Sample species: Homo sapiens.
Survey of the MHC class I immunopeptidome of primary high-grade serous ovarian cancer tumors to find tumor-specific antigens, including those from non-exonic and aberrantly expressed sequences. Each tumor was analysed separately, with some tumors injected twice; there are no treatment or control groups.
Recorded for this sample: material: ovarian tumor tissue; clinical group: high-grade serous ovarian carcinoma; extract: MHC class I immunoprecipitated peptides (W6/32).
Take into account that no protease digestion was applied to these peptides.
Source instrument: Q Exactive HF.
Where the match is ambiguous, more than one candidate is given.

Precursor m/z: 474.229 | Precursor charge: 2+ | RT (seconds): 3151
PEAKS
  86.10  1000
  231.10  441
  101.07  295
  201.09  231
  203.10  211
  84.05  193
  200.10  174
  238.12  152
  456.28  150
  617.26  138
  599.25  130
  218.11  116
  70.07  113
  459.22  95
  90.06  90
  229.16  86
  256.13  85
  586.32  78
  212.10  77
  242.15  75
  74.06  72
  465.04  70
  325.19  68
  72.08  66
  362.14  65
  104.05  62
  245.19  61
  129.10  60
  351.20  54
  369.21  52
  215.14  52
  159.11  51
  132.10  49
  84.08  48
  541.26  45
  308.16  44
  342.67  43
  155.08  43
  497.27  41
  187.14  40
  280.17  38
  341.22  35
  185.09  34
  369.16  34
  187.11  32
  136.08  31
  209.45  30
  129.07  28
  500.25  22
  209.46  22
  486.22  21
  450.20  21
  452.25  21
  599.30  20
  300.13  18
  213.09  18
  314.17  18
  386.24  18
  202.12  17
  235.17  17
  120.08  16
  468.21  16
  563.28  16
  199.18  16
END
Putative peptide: TEMPGTLQA
Confidence: 99%
Close rivals: none
Chemical formula: C39H66N10O15S
Bonds covered: 5 of 8
Protein match: Spectrin beta chain, non-erythrocytic 2 (SPTBN2, O15020)
Protein's organism: Homo sapiens
Assigned peaks: y1 = 90.06 | y2 = 218.11 | y6 = 586.32 | b2 = 231.10 | b3 = 362.14 | b6 = 617.26 | y2-18 = 200.10 | y2-17 = 201.09 | y3-17 = 314.17 | b2-18 = 213.09 | b6-18 = 599.25 | a1 = 74.06 | a2 = 203.10 | PG internal = 155.08 | TL-28 internal = 187.14 | TL internal = 215.14 | PGT-18 internal = 238.12 | LQ internal = 242.15 | PGT internal = 256.13 | PGTL internal = 369.21 | PGTLQ internal = 497.27 | immonium P = 70.07 | immonium E-18 = 84.05 | immonium L/I = 86.10 | immonium Q = 101.07 | immonium M = 104.05